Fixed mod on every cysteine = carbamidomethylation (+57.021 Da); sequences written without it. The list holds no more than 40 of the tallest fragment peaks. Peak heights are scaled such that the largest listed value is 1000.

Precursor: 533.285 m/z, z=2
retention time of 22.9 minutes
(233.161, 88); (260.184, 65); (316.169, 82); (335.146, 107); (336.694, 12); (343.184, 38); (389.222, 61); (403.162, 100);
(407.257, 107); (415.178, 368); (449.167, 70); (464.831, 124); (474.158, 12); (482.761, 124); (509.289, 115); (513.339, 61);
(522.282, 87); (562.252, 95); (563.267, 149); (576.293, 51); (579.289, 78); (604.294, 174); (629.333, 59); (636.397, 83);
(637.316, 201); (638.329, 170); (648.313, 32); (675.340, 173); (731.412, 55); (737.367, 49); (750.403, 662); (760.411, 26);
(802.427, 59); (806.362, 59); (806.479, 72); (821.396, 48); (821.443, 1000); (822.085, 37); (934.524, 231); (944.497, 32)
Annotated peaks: 407.257: y3 +FLK; 522.282: y4 +D; 637.316: y5 +D; 750.403: y6 +I; 821.443: y7 +A; 934.524: y8 +L; 316.169: b3 +MLA; 806.362: b7; 415.178: int(AIDD)
Peptide: MLAIDDFLK
How sure: secure
Theoretical neutral mass: 1064.5576 Da | Intensity explained: 54% | Cleavages seen: 7 of 8 | Protein: Inhibitory regulator protein IRA1 (IRA1, P18963) | Residues: 1681-1689 | Precursor neutral mass: 1064.555 Da

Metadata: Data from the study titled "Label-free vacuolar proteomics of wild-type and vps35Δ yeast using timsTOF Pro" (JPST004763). The specimen is from Saccharomyces cerevisiae. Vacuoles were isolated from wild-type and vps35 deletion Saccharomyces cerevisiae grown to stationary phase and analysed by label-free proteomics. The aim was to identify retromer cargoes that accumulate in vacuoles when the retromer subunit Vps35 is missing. Isolated vacuoles digested with the iST kit; label-free DDA-PASEF on a timsTOF Pro; searched against UniProt yeast with PEAKS Studio X at 1% FDR. Conditions of this sample: strain: BY4741; material: isolated vacuoles; genotype: vps35 deletion; time: stationary phase. Digestion enzyme: trypsin. Instrument for these spectra: timsTOF Pro.